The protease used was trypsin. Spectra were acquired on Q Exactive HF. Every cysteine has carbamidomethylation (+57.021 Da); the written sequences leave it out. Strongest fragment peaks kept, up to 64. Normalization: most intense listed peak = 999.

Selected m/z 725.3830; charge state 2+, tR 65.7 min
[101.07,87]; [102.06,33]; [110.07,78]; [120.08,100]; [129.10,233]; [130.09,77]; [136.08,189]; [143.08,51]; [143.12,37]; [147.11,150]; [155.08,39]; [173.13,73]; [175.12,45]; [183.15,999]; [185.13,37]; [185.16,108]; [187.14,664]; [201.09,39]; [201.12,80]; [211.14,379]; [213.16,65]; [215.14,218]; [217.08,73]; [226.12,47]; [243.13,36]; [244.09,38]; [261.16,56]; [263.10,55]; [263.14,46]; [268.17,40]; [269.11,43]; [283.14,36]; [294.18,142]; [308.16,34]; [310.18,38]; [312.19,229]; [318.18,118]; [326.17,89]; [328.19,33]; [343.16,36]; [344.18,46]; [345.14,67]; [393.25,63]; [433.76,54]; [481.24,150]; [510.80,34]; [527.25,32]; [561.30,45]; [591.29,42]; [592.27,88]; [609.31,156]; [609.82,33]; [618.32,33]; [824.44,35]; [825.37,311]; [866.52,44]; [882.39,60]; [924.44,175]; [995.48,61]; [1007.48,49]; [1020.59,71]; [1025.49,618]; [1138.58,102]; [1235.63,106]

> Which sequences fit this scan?
TLPITVTDQYGNK
Confidence: almost certain

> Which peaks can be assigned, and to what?
101.07 → imm Q
129.10 → y1-H2O
130.09 → y1-NH3
136.08 → imm Y
147.11 → y1
173.13 → internal TV-CO
183.15 → internal LP-CO
187.14 → a2
201.12 → internal TV
211.14 → internal LP
215.14 → b2
217.08 → internal TD
244.09 → internal DQ
261.16 → y2
294.18 → b3-H2O
312.19 → b3
318.18 → y3
345.14 → internal TDQ
481.24 → y4
592.27 → y5-NH3
609.31 → y5
618.32 → y11²⁺
825.37 → y7
924.44 → y8
1007.48 → y9-H2O
1025.49 → y9
1138.58 → y10
1235.63 → y11

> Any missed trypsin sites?
It has none.

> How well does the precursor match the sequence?
Referenced to the computed m/z of 725.3828, the error is +0.2 ppm.

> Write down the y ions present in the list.
y1, y2, y3, y4, y5, y7, y8, y9, y10 and y11.